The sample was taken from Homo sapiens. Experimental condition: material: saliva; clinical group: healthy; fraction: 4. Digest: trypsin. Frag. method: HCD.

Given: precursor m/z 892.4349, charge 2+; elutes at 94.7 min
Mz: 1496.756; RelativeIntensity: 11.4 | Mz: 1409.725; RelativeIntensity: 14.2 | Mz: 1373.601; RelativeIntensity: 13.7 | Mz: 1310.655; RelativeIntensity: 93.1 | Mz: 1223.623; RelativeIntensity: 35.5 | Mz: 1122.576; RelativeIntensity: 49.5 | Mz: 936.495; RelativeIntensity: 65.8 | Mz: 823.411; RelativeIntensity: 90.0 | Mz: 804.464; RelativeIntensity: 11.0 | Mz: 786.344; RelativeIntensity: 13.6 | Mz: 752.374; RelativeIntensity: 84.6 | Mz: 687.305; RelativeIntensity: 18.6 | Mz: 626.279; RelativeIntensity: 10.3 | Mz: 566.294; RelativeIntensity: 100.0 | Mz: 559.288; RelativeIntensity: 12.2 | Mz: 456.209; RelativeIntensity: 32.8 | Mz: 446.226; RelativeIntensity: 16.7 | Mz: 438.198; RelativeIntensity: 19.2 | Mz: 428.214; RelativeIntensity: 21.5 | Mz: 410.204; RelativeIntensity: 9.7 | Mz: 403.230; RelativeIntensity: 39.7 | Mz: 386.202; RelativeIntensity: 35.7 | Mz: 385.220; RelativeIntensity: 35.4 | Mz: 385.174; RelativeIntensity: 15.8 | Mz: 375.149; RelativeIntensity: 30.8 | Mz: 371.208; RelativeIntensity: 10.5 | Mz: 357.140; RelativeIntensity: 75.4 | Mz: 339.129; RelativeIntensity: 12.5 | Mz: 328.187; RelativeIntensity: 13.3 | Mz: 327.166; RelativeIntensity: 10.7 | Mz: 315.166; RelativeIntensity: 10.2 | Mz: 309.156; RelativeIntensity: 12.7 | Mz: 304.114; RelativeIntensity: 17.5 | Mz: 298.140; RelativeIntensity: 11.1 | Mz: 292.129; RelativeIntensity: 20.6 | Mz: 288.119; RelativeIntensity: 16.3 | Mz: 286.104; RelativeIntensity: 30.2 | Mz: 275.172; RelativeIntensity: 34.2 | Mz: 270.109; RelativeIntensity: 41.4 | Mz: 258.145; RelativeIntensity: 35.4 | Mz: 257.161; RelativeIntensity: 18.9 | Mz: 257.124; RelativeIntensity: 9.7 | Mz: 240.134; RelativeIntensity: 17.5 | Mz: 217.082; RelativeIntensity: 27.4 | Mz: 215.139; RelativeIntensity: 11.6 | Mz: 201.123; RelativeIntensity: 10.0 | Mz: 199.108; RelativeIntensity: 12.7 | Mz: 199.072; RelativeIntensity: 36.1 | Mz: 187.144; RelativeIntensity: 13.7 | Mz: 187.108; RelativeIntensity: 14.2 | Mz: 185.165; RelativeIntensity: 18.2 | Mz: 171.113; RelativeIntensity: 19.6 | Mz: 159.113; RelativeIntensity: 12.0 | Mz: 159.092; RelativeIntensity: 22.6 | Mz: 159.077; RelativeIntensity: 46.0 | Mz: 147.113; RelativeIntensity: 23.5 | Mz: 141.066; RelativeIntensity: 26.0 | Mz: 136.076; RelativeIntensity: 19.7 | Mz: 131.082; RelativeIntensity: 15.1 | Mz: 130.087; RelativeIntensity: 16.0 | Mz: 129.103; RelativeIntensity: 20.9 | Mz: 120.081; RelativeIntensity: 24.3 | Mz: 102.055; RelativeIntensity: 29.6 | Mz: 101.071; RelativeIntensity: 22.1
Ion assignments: 147.113: y1 | 275.172: y2 | 403.230: y3 | 566.294: y4 | 752.374: y5 | 823.411: y6 | 936.495: y7 | 1122.576: y8 | 1409.725: y11 | 1496.756: y12 | 159.077: b2 | 288.119: b3 | 375.149: b4 | 129.103: y1-H2O | 130.087: y1-NH3 | 257.161: y2-H2O | 258.145: y2-NH3 | 385.220: y3-H2O | 386.202: y3-NH3 | 141.066: b2-H2O | 270.109: b3-H2O | 357.140: b4-H2O | 131.082: a2 | 199.072: internal SQ(+0.98)-H2O | 201.123: internal SI | 217.082: internal SQ(+0.98) | 257.124: internal QQ | 286.104: internal SQ(+0.98)S-H2O | 292.129: internal YQ | 304.114: internal SQ(+0.98)S | 371.208: internal WLA | 101.071: immonium Q | 136.076: immonium Y | 159.092: immonium W
Peptide: ASQ(+0.98)SISSWLAWYQQK, probability 0.99
Modifications: deamidation on Q3
Elemental formula: C82H118N20O25
Monoisotopic mass: 1782.8577 Da
Bonds covered: 11 of 14
Source protein: Immunoglobulin kappa variable 1-5 (IGKV1-5, P01602)
Taxon: Homo sapiens
Neutral mass: 1782.855 Da